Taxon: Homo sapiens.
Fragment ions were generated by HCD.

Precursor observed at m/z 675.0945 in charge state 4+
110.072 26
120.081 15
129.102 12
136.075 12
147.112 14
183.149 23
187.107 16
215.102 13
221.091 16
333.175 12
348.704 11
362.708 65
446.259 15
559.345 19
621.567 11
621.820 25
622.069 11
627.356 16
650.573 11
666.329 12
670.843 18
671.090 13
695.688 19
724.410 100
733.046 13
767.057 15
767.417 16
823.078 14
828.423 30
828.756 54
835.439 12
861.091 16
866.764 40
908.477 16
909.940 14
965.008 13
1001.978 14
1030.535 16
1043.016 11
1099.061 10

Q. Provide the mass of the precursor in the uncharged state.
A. The calculation (m/z − 1.00728) × 4 returns 2696.349 Da.

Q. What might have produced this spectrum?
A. VDGQTHMLFGSDRMELLAHLLGEK
Confidence: secure

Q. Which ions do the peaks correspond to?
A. y22(3+) 13C = 828.76, y23(3+) = 866.76, y22(3+) = 828.42, immonium H = 110.07, y22(4+) 13C = 621.82, y5 = 559.35, parent-NH3(4+) = 670.84, y11(2+) = 627.36, y18(2+) = 1030.54, y16(2+) = 908.48, a2 = 187.11, immonium F = 120.08, y4 = 446.26, y1 = 147.11, y17(2+) = 965.01, b2 = 215.10, parent-NH3(4+) 13C = 671.09, y19(3+) = 733.05, y3 = 333.18, y1-H2O = 129.10, y22(4+) 13C2 = 622.07, y22(4+) = 621.57, y6(2+) = 348.70, y19(2+) = 1099.06